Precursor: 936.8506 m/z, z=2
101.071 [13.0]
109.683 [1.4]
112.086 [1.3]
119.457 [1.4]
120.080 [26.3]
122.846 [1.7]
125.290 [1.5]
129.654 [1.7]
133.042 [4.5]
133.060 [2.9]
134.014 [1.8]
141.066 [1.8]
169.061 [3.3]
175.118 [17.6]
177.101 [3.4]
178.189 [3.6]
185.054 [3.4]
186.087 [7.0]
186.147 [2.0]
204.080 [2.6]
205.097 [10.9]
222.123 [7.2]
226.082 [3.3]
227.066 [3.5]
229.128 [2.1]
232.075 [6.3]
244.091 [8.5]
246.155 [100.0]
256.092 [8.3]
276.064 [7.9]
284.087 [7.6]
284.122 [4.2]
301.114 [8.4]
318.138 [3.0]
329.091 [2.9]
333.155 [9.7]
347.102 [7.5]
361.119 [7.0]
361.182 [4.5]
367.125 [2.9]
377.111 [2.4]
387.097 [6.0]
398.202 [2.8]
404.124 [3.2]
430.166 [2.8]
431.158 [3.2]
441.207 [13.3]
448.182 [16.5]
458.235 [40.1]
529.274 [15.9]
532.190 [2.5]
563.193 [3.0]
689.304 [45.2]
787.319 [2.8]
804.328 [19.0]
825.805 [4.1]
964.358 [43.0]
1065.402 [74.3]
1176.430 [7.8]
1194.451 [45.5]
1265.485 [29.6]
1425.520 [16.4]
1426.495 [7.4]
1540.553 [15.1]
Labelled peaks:
175.118  y1
246.155  y2
361.182  y3
458.235  y4
529.274  y5
689.304  y6
804.328  y7
964.358  y8
1065.402  y9
1194.451  y10
1265.485  y11
1425.520  y12
1540.553  y13
205.097  b2
333.155  b3
448.182  b4
229.128  y2-NH3
441.207  y4-NH3
1176.430  y10-H2O
825.805  y14-H2O++
430.166  b4-H2O
431.158  b4-NH3
177.101  a2
186.087  internal-GQ
204.080  internal-C(cam)A-CO
232.075  internal-C(cam)A
244.091  internal-QD
276.064  internal-DC(cam)
284.122  internal-APD
301.114  internal-GQD
347.102  internal-DC(cam)A
361.119  internal-C(cam)AE
377.111  internal-TC(cam)D
404.124  internal-QDC(cam)
101.071  imm Q
112.086  imm R-NH3
120.080  imm F
133.042  imm C(cam)
Proposed sequence: FGQDC(cam)AETC(cam)DC(cam)APDAR, almost certain
Chemical formula: C72H109N23O30S3
Precursor error: -0.3 ppm
Matched intensity: 88%
Backbone bonds with an ion: 14 of 15
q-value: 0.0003
Residues whose order the peaks leave open: F1-G2

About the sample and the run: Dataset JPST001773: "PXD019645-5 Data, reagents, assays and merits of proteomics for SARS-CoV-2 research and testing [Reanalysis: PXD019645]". For digestion, trypsin was used. Measured on Orbitrap Fusion Lumos.